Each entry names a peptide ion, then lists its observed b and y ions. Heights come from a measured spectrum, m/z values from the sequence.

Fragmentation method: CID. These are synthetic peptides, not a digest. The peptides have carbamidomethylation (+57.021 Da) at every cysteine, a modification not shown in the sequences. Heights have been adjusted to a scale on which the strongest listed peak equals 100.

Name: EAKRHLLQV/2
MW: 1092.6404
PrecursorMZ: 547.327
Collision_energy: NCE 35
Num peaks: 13
246.145 14 y2
359.229 10 y3
424.759 24 b7++
447.288 14 y7++
472.313 14 y4
482.806 38 y8++
485.283 5 b4
488.788 100 b8++
609.372 10 y5
622.342 10 b5
735.426 24 b6
765.473 14 y6
848.510 52 b7

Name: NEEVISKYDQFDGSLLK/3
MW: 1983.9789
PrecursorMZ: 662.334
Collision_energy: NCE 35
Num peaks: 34
244.093 9 b2
260.197 1 y2
373.281 15 y3
390.219 4 y7++
400.711 4 b7++
454.248 2 y8++
460.313 2 y4
472.204 18 b4
482.243 1 b8++
511.761 2 y9++
517.334 8 y5
539.756 4 b9++
585.288 11 b5
593.293 5 y10++
603.786 12 b10++
632.361 19 y6
672.320 4 b6
677.320 3 b11++
700.856 45 y12++
734.833 7 b12++
757.398 85 y13++
763.344 1 b13++
779.430 12 y7
800.415 6 b7
806.860 55 b14++
863.402 13 b15++
871.454 100 y15++
907.488 9 y8
919.944 7 b16++
935.975 2 y16++
963.478 2 b8
1022.515 4 y9
1078.505 2 b9
1185.579 2 y10

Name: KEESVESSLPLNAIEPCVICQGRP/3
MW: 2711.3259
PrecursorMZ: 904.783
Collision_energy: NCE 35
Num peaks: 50
272.172 2 y2
329.193 3 y3
387.187 3 b3
438.701 1 b8++
457.252 6 y4
474.219 2 b4
495.236 2 y8++
543.763 34 y9++
573.288 9 b5
600.311 2 b11++
608.284 6 y10++
617.282 30 y5
657.333 4 b12++
664.826 5 y11++
692.851 44 b13++
700.345 4 y12++
702.330 10 b6
730.366 17 y6
749.393 26 b14++
757.366 13 y13++
789.362 8 b7
813.908 65 y14++
829.435 14 y7
862.435 51 y15++
876.395 20 b8
918.977 4 y16++
942.456 2 b17++
962.493 3 y17++
989.479 48 b9
991.991 11 b18++
1006.009 4 y18++
1048.533 20 b19++
1070.530 4 y19++
1086.531 100 b10
1120.064 5 y20++
1128.548 10 b20++
1163.580 3 y21++
1192.577 12 b21++
1199.615 8 b11
1215.561 39 y10
1221.088 3 b22++
1292.623 2 y23++
1299.139 30 b23++
1313.658 3 b12
1328.645 5 y11
1384.695 5 b13
1399.682 2 y12
1497.780 10 b14
1513.725 1 y13
1626.822 19 b15

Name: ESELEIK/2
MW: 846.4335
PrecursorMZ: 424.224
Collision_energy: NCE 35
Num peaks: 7
147.113 21 y1
260.197 85 y2
316.187 2 y5++
389.239 100 y3
502.324 26 y4
588.251 4 b5
631.366 6 y5

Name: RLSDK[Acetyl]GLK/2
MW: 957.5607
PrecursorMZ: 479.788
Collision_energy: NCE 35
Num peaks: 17
147.113 7 y1
244.166 2 y4++
260.197 3 y2
270.192 2 b2
317.218 6 y3
321.682 1 b5++
350.193 4 b6++
357.224 2 b3
406.735 2 b7++
472.251 100 b4
487.324 74 y4
602.351 2 y5
642.357 6 b5
689.383 2 y6
699.378 21 b6
802.467 4 y7
812.462 43 b7

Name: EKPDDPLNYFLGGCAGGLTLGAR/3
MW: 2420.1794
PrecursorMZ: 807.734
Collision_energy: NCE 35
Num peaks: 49
246.156 1 y2
303.178 12 y3
408.240 2 y9++
416.262 13 y4
470.225 3 b4
488.256 9 y10++
516.766 3 y11++
517.309 40 y5
536.751 3 b9++
545.277 10 y12++
585.251 18 b5
601.819 23 y13++
610.285 9 b10++
630.393 14 y6
666.827 20 b11++
675.353 17 y14++
682.304 1 b6
687.415 36 y7
695.338 9 b12++
723.849 9 b13++
744.436 100 y8
756.885 13 y15++
795.388 9 b7
815.473 47 y9
839.383 19 b15++
867.893 12 b16++
870.448 1 y17++
896.404 6 b17++
909.431 9 b8
918.975 41 y18++
952.946 14 b18++
975.504 42 y10
976.488 18 y19++
1003.470 8 b19++
1032.526 30 y11
1034.002 15 y20++
1060.012 8 b20++
1072.495 10 b9
1082.528 32 y21++
1088.523 17 b21++
1089.547 68 y12
1124.041 1 b22++
1146.576 1 y22++
1202.631 17 y13
1219.563 11 b10
1332.647 9 b11
1349.699 4 y14
1389.668 5 b12
1446.690 2 b13

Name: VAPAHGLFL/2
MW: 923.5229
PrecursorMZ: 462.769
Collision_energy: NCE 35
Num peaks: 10
171.113 7 b2
279.170 11 y2
377.716 100 y7++
397.221 13 b8++
413.235 2 y8++
476.262 2 b5
646.367 13 b7
754.425 37 y7
793.436 8 b8
825.462 1 y8

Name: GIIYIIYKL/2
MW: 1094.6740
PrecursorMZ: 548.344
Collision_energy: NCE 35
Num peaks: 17
171.113 2 b2
260.197 2 y2
284.197 6 b3
406.749 3 y6++
423.260 4 y3
447.260 8 b4
463.292 5 y7++
482.797 100 b8++
519.834 1 y8++
536.344 2 y4
560.344 20 b5
649.428 2 y5
673.428 13 b6
812.492 6 y6
836.492 18 b7
925.576 4 y7
964.587 39 b8

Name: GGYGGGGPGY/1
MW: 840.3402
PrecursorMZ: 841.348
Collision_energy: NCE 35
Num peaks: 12
336.155 100 y3
392.156 2 b5
393.177 67 y4
449.178 10 b6
450.198 34 y5
506.199 33 b7
507.220 45 y6
564.241 93 y7
603.252 10 b8
660.274 47 b9
727.305 74 y8
784.326 5 y9

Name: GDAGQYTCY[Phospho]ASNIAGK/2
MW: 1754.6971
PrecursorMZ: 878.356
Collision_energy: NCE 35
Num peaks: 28
275.171 16 y3
301.114 3 b4
388.255 12 y4
429.173 11 b5
502.298 8 y5
582.741 3 y10++
589.330 26 y6
592.236 17 b6
660.367 21 y7
664.273 4 y11++
693.284 7 b7
728.302 8 y12++
756.813 19 y13++
792.332 35 y14++
849.845 10 y15++
853.315 11 b8
903.397 24 y8
1063.428 45 y9
1096.344 7 b9
1164.475 100 y10
1167.381 11 b10
1254.413 6 b11
1327.539 61 y11
1368.456 6 b12
1455.597 1 y12
1481.540 24 b13
1552.577 11 b14
1609.599 4 b15